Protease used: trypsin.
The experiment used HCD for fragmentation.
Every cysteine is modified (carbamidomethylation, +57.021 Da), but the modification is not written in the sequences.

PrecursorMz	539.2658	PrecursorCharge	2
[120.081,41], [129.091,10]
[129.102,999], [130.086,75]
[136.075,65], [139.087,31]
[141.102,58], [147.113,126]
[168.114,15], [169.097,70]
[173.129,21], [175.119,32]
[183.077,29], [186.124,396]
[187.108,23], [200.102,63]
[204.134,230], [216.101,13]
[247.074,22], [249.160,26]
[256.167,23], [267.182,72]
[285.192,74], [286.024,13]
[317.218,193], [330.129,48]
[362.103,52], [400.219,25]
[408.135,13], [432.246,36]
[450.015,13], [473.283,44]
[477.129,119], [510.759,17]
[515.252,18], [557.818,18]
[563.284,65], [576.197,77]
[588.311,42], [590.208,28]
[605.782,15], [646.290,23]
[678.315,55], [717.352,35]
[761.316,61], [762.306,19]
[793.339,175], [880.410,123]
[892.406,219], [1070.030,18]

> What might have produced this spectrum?
GKVDDMDIGK
How sure: high, 99%

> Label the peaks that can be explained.
129.102 = y1-H2O; 130.086 = y1-NH3; 147.113 = y1; 168.114 = b2-H2O; 169.097 = b2-NH3; 186.124 = b2; 187.108 = y2-NH3; 204.134 = y2; 247.074 = int. DM; 267.182 = b3-H2O; 285.192 = b3; 317.218 = y3; 330.129 = int. VDD; 362.103 = int. DDM; 400.219 = b4; 432.246 = y4; 477.129 = int. DDMD; 510.759 = y9^2; 563.284 = y5; 646.290 = b6; 678.315 = y6; 761.316 = b7; 793.339 = y7; 892.406 = y8